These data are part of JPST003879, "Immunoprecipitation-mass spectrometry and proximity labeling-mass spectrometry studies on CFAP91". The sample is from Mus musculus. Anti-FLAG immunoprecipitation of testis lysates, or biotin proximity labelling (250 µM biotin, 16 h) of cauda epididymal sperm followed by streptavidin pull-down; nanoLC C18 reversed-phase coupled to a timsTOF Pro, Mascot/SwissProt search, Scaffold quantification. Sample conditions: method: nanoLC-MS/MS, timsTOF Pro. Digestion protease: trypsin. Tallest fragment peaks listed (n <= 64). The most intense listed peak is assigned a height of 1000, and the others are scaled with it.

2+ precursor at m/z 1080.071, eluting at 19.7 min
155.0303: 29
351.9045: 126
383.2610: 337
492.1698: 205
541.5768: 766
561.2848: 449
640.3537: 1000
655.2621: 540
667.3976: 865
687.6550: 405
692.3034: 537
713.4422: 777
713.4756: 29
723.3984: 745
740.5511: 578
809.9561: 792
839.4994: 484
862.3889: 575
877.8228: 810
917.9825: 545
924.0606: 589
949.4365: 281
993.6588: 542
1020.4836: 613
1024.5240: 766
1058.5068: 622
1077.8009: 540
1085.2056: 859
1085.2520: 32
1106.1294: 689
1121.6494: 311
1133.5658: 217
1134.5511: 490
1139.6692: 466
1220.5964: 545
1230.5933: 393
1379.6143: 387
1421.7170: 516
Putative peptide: (cam)-LVLEQVVTSIASVADTAEEK
Chance of being right: 35%
Matched peaks:
155.0303: 29 none
351.9045: 126 none
383.2610: 337 b3
492.1698: 205 none
541.5768: 766 none
561.2848: 449 none
640.3537: 1000 b5
655.2621: 540 none
667.3976: 865 none
687.6550: 405 none
692.3034: 537 y6
713.4422: 777 none
713.4756: 29 none
723.3984: 745 none
740.5511: 578 none
809.9561: 792 none
839.4994: 484 none
862.3889: 575 none
877.8228: 810 none
917.9825: 545 none
924.0606: 589 none
949.4365: 281 y9
993.6588: 542 none
1020.4836: 613 y10
1024.5240: 766 none
1058.5068: 622 none
1077.8009: 540 none
1085.2056: 859 none
1085.2520: 32 none
1106.1294: 689 none
1121.6494: 311 b10-H2O
1133.5658: 217 y11
1134.5511: 490 none
1139.6692: 466 b10
1220.5964: 545 y12
1230.5933: 393 none
1379.6143: 387 none
1421.7170: 516 none